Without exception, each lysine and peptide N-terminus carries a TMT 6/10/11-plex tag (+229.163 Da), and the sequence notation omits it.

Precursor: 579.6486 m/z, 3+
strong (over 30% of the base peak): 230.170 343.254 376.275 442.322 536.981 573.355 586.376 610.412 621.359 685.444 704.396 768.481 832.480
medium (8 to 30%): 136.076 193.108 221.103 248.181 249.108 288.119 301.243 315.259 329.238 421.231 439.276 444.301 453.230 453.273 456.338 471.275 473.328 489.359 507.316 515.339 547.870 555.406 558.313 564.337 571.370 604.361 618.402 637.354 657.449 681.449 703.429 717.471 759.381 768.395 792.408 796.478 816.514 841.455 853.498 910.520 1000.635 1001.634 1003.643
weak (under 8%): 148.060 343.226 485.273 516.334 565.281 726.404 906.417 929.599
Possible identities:
1) ITAAVM[Oxidation]HM[Oxidation]GGMK	very high
Mods: oxidation on M6 and oxidation on M8 | Chemical formula: C68[13C]8H131N17[15N]2O20S3 | Theoretical neutral mass: 1735.9189 Da | Mass error: +2.9 ppm | Backbone bonds with an ion: 11 of 11 | Observed mass: 1735.924 Da
Matched peaks:
mz,ion
230.170,cleaved tag
315.259,a(1)
343.254,b(1)
376.275,y(1)
421.231,y(6)-CH4SO 2+
444.301,b(2)
453.230,y(6) 2+
485.273,b(7) 2+
507.316,y(2)
515.339,b(3)
558.313,precursor-CH4SO 3+
564.337,y(3)
586.376,b(4)
621.359,y(4)
657.449,a(5)
685.444,b(5)
704.396,y(5)-CH4SO
768.395,y(5)
768.481,b(6)-CH4SO
832.480,b(6)
841.455,y(6)-CH4SO

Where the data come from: Derived from Drosophila melanogaster. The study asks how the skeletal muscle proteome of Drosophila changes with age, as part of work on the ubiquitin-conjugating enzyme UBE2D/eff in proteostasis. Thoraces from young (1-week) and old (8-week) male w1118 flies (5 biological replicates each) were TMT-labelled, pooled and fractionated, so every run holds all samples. Experimental condition: run type: fraction series; strain: w1118; material: thorax (skeletal muscle), male; mixed conditions: age 1 week and 8 weeks; fraction: 12. The proteins were cleaved with trypsin. The mass spectrometer used was Orbitrap Fusion, with HCD as the fragmentation method.